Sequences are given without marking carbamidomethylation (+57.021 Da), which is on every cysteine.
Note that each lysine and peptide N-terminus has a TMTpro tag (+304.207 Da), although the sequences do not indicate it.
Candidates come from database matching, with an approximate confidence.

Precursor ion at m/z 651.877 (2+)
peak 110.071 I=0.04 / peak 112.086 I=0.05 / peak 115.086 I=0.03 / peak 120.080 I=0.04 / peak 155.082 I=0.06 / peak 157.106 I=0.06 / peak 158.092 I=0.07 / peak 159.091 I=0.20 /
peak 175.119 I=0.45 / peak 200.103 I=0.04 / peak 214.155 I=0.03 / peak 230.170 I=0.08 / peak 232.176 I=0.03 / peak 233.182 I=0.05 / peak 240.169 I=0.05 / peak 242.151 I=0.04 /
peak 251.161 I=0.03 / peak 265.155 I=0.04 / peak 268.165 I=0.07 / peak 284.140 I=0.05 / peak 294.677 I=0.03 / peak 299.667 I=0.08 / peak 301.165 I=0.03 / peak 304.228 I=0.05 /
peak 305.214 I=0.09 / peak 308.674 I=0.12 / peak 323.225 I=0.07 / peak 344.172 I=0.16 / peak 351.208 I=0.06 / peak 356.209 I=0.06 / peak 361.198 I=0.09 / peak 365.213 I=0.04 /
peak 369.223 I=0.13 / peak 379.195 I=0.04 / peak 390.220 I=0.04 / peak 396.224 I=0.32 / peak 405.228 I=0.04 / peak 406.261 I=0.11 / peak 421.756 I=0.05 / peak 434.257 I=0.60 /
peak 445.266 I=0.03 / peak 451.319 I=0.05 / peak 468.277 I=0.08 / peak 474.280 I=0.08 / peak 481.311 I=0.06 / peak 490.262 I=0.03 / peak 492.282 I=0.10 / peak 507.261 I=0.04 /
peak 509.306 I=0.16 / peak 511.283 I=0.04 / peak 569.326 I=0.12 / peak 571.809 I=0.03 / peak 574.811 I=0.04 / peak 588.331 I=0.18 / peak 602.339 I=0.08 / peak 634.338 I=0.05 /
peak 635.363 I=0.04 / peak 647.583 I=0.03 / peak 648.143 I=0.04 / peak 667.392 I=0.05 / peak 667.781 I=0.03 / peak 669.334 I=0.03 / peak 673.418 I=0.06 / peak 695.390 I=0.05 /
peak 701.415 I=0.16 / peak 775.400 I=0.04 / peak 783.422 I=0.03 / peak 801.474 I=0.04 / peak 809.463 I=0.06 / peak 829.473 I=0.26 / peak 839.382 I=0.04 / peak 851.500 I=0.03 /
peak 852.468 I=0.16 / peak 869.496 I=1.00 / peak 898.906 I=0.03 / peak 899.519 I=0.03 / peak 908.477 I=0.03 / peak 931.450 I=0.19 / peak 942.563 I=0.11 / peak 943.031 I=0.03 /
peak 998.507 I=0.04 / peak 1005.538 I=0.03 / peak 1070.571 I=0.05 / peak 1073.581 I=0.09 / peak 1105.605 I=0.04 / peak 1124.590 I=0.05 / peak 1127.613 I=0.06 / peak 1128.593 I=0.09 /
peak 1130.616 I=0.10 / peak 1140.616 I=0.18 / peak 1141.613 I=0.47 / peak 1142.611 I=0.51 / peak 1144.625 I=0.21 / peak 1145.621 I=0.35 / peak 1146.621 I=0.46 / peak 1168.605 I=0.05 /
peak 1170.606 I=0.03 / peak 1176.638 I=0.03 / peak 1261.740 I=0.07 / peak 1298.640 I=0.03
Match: EPGLQIWR
Probability correct: 0.99
Other candidates: n/a
Modified residues: only the fixed ones; Bond coverage: 6 of 7; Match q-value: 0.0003; Neutral mass: 1301.739 Da
Peaks accounted for:
175.119  y1+ +R
361.198  y2+ +W
474.280  y3+ +I
602.339  y4+ +Q
869.496  y7+ +PGL
434.257  b1+ +E
588.331  b3+ +PG
701.415  b4+ +L
829.473  b5+ +Q
942.563  b6+ +I
158.092  y1-NH3+
344.172  y2-NH3+
852.468  y7-NH3+
406.261  a1+
673.418  a4+
801.474  a5+
268.165  PGL internal
396.224  PGLQ internal
509.306  PGLQI internal
695.390  PGLQIW internal
112.086  imm(R-NH3)
159.091  imm(W)
305.214  cleaved tag

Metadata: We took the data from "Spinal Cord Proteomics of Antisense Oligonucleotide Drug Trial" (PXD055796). The sample was prepared from Homo sapiens. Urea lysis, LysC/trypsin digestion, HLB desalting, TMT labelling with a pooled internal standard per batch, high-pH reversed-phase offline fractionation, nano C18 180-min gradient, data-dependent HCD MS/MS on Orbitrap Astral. Conditions of this sample: run type: fraction series; material: spinal cord tissue; extract: high-pH reversed-phase peptide fraction; fraction: 87. Proteins were cut into peptides with trypsin. The instrument was Orbitrap Astral, and the fragmentation method was HCD.